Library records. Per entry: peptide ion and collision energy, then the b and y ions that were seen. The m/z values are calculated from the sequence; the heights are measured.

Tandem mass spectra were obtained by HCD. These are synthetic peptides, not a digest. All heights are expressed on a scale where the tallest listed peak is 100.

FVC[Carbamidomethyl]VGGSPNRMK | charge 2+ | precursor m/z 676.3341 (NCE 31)
[
    147.1128 | 12 "y1+"
    247.1441 | 19 "b2+"
    407.1747 | 41 "b3+"
    423.7162 | 3 "y8++"
    473.2504 | 6 "y9++"
    553.2657 | 59 "y10++"
    602.7999 | 9 "y11++"
    645.3501 | 25 "y5+"
    732.3821 | 9 "y6+"
    789.4036 | 16 "y7+"
    846.4250 | 100 "y8+"
    945.4935 | 34 "y9+"
    1105.5242 | 41 "y10+"
]

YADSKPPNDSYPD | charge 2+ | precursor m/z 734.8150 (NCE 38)
[
    231.0975 | 100 "y2+"
    235.1077 | 8 "b2+"
    350.1347 | 4 "b3+"
    394.1609 | 2 "y3+"
    437.1667 | 2 "b4+"
    565.2617 | 2 "b5+"
    662.3144 | 1 "b6+"
    904.3683 | 8 "y8+"
    1075.4691 | 2 "b10+"
    1238.5323 | 2 "b11+"
]

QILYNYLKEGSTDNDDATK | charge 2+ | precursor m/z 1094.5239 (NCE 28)
[
    147.1128 | 12 "y1+"
    242.1499 | 41 "b2+"
    248.1605 | 36 "y2+"
    319.1976 | 56 "y3+"
    355.2340 | 40 "b3+"
    434.2245 | 48 "y4+"
    632.3402 | 14 "b5+"
    663.2944 | 41 "y6+"
    795.4036 | 18 "b6+"
    835.8788 | 12 "y15++"
    879.3690 | 12 "y8+"
    908.4876 | 15 "b7+"
    917.4105 | 48 "y16++"
    973.9525 | 100 "y17++"
    1023.4225 | 88 "y10+"
    1030.4945 | 32 "y18++"
    1152.4651 | 64 "y11+"
    1165.6252 | 29 "b9+"
    1280.5601 | 48 "y12+"
    1393.6442 | 42 "y13+"
    1525.7533 | 15 "b13+"
]

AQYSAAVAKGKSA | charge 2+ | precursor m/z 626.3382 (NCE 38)
[
    177.0870 | 5 "y2+"
    200.1030 | 100 "b2+"
    305.1819 | 4 "y3+"
    362.2034 | 12 "y4+"
    363.1663 | 10 "b3+"
    366.2242 | 2 "y8++"
    401.7427 | 2 "y9++"
    445.2587 | 3 "y10++"
    450.1983 | 2 "b4+"
    490.2984 | 28 "y5+"
    526.7904 | 3 "y11++"
    561.3355 | 29 "y6+"
    581.8144 | 4 "b12++"
    592.2725 | 3 "b6+"
    660.4039 | 17 "y7+"
    731.4410 | 21 "y8+"
    802.4781 | 15 "y9+"
    889.5101 | 25 "y10+"
    1052.5735 | 25 "y11+"
]

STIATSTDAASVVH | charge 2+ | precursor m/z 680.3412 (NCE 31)
[
    156.0768 | 81 "y1+"
    189.0870 | 10 "b2+"
    255.1452 | 43 "y2+"
    302.1711 | 13 "b3+"
    354.2136 | 12 "y3+"
    373.2082 | 14 "b4+"
    441.2456 | 31 "y4+"
    474.2558 | 6 "b5+"
    494.2407 | 5 "y10++"
    512.2827 | 22 "y5+"
    583.3198 | 27 "y6+"
    662.3356 | 13 "b7+"
    698.3468 | 36 "y7+"
    799.3945 | 47 "y8+"
    886.4265 | 90 "y9+"
    987.4742 | 100 "y10+"
    1058.5112 | 33 "y11+"
]

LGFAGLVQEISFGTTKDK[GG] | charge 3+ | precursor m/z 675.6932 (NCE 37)
[
    171.1128 | 37 "b2+"
    261.1557 | 42 "y1+"
    318.1812 | 24 "b3+"
    376.1827 | 25 "y2+"
    446.2398 | 35 "b5+"
    504.2776 | 53 "y3+"
    559.3239 | 20 "b6+"
    605.3253 | 42 "y4+"
    706.3730 | 26 "y5+"
    763.3945 | 100 "y6+"
    786.4509 | 16 "b8+"
    910.4629 | 64 "y7+"
    915.4935 | 24 "b9+"
    997.4949 | 80 "y8+"
    1110.5790 | 26 "y9+"
    1239.6216 | 17 "y10+"
]

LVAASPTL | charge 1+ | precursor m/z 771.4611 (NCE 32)
[
    213.1598 | 21 "b2+"
    233.1496 | 17 "y2+"
    284.1969 | 25 "b3+"
    330.2024 | 100 "y3+"
    355.2340 | 10 "b4+"
    417.2344 | 29 "y4+"
    442.2660 | 9 "b5+"
    488.2715 | 1 "y5+"
    539.3188 | 1 "b6+"
    559.3086 | 2 "y6+"
    640.3665 | 2 "b7+"
]

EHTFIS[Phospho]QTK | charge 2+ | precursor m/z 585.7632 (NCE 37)
[
    147.1128 | 26 "y1+"
    248.1605 | 21 "y2+"
    267.1088 | 100 "b2+"
    368.1565 | 15 "b3+"
    515.2249 | 3 "b4+"
]

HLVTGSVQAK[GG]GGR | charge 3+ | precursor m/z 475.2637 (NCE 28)
[
    175.1190 | 17 "y1+"
    251.1503 | 23 "b2+"
    289.1619 | 51 "y3+"
    301.6721 | 10 "y5++"
    347.6978 | 10 "b7++"
    350.2187 | 12 "b3+"
    365.7014 | 10 "y6++"
    508.2878 | 18 "b5+"
    531.2997 | 44 "y4+"
    587.3204 | 12 "y11++"
    595.3198 | 73 "b6+"
    602.3369 | 100 "y5+"
    694.3882 | 31 "b7+"
    730.3954 | 52 "y6+"
    822.4468 | 13 "b8+"
]

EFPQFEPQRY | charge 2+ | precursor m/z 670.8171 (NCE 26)
[
    182.0812 | 8 "y1+"
    277.1183 | 4 "b2+"
    338.1823 | 2 "y2+"
    502.2296 | 7 "b4+"
    532.7616 | 100 "y8++"
    563.2936 | 20 "y4+"
    606.2958 | 2 "y9++"
    649.2980 | 1 "b5+"
    692.3362 | 9 "y5+"
    839.4046 | 16 "y6+"
    967.4632 | 5 "y7+"
    1064.5160 | 17 "y8+"
    1159.5531 | 1 "b9+"
]

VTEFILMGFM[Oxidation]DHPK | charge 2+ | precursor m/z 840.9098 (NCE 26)
[
    147.1128 | 6 "y1+"
    201.1234 | 9 "b2+"
    244.1656 | 18 "y2+"
    330.1660 | 14 "b3+"
    381.2245 | 7 "y3+"
    477.2344 | 29 "b4+"
    590.3184 | 23 "b5+"
    602.7963 | 7 "y10++"
    643.2868 | 7 "y5+"
    676.3305 | 22 "y11++"
    703.4025 | 20 "b6+"
    740.8518 | 26 "y12++"
    790.3552 | 15 "y6+"
    791.3756 | 12 "y13++"
    834.4430 | 10 "b7+"
    847.3767 | 88 "y7+"
    978.4172 | 85 "y8+"
    1091.5012 | 100 "y9+"
    1204.5853 | 40 "y10+"
    1351.6537 | 21 "y11+"
    1437.6542 | 15 "b12+"
    1480.6963 | 8 "y12+"
]

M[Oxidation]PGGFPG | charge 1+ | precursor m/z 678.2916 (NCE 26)
[
    173.0921 | 14 "y2+"
    245.0954 | 4 "b2+"
    302.1169 | 2 "b3+"
    320.1605 | 2 "y3+"
    359.1384 | 6 "b4+"
    434.2034 | 2 "y5+"
    506.2068 | 100 "b5+"
    531.2562 | 3 "y6+"
    603.2595 | 3 "b6+"
]